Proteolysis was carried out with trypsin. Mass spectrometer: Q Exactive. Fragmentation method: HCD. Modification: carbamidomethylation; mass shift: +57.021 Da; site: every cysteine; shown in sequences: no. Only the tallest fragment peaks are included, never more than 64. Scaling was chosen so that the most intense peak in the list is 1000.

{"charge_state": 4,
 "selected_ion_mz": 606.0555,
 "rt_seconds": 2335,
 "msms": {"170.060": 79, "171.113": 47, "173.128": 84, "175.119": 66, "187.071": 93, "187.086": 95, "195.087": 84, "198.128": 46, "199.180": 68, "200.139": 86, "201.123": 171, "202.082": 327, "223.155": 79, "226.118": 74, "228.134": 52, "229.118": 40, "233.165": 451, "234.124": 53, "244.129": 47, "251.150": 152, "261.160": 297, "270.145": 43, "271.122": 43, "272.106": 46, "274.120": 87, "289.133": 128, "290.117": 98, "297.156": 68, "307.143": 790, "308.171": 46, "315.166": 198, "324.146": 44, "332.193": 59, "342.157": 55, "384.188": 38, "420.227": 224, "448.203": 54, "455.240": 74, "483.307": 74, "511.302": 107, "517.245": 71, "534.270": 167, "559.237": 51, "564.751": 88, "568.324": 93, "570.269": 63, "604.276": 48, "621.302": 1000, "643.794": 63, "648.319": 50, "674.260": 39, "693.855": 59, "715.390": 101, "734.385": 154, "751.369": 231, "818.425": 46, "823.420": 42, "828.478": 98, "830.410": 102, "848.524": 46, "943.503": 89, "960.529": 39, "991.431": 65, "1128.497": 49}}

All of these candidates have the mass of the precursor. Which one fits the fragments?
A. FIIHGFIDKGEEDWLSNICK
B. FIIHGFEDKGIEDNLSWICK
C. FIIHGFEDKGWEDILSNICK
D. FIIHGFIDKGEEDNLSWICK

Answer: A
Compare the matched b and y ions: 13 for A, 8 for B, 9 for C and 10 for D.

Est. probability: 99%
Ion assignments:
  307.14 y2 +CK
  420.23 y3 +I
  534.27 y4 +N
  621.30 y5 +S
  734.39 y6 +L
  261.16 b2 +FI
  511.30 b4 +IH
  568.32 b5 +G
  715.39 b6 +F
  828.48 b7 +I
  943.50 b8 +D
  693.86 b12++
  751.37 b13++ +D
  289.13 y2-H2O
  290.12 y2-NH3
  517.25 y4-NH3
  604.28 y5-NH3
  233.17 a2
  483.31 a4
  173.13 int. LS-CO
  187.07 int. GE
  195.09 int. HG
  200.14 int. NI-CO
  201.12 int. LS
  202.08 int. SN
  223.16 int. IH-CO
  228.13 int. NI
  229.12 int. ID
  244.13 int. DK
  251.15 int. IH
  274.12 int. IC
  297.16 int. KGE-H2O
  308.17 int. IHG
  315.17 int. KGE
  342.16 int. HGF
  455.24 int. IHGF